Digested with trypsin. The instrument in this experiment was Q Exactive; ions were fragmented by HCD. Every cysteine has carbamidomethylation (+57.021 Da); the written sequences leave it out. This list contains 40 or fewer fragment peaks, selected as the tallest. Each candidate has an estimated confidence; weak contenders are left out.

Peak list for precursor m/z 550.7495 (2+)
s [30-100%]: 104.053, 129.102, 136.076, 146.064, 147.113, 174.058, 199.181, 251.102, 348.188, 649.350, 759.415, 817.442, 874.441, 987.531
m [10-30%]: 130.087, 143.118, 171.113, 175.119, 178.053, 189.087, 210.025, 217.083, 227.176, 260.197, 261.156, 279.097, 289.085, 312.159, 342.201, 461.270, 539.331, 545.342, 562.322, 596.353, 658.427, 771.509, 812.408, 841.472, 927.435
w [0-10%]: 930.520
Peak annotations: {"147.113": "y(1) +K", "261.156": "y(2) +N", "348.188": "y(3) +S", "461.270": "y(4) +I", "562.322": "y(5) +T", "649.350": "y(6) +S", "812.408": "y(7) +Y", "927.435": "y(8) +D", "174.058": "b(1) +[Acetyl]-M", "289.085": "b(2) +D", "129.102": "y(1)-H2O", "130.087": "y(1)-NH3", "146.064": "a(1)", "104.053": "imm M", "136.076": "imm Y"}
Peptide call: [Acetyl]-MDYSTISNK, 99%
Elemental formula: C46H73N11O18S
Mass error: -1.0 ppm
Matched intensity: 40%
Cleavages seen: 8 of 8
Order not shown by the fragments: none